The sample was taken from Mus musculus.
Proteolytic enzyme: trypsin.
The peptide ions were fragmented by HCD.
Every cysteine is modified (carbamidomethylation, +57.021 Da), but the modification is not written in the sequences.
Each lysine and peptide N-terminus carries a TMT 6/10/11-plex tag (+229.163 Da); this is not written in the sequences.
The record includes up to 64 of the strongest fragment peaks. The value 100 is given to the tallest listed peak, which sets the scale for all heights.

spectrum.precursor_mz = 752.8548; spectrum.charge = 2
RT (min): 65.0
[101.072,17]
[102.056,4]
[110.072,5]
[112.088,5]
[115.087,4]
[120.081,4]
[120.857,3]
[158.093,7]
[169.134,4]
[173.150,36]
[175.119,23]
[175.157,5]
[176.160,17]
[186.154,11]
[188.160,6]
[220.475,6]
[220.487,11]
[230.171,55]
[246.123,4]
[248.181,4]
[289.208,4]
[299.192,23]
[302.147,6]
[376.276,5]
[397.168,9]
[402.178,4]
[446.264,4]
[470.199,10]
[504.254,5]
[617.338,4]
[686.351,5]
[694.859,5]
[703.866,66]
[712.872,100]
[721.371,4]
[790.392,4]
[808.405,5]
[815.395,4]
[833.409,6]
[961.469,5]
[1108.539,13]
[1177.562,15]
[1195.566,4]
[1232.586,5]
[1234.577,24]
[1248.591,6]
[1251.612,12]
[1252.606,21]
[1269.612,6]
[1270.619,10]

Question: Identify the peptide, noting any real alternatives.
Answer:
1. S(ph)FQESLGQGSR [99%]

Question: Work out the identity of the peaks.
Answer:
imm. Q: 101.072
imm. E: 102.056
imm. R-NH3: 112.088
imm. F: 120.081
y1-NH3: 158.093
y1: 175.119
cleaved tag: 230.171
y3-NH3: 302.147
b1: 397.168
b2-H3PO4: 446.264
y5: 504.254
y6: 617.338
y7-H2O: 686.351
p-H3PO4^2+: 703.866
b5-H3PO4: 790.392
y8-H2O: 815.395
y8: 833.409
y9: 961.469
y10: 1108.539

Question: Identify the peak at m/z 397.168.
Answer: Peak m/z 397.168 -> b1: the first residue (S), charge 1+.

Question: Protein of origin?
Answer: Prickle-like protein 2 (Prickle2, Q80Y24), residues 732 to 742.

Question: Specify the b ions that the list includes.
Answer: b1.

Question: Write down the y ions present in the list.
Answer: y1, y5, y6, y8, y9 and y10.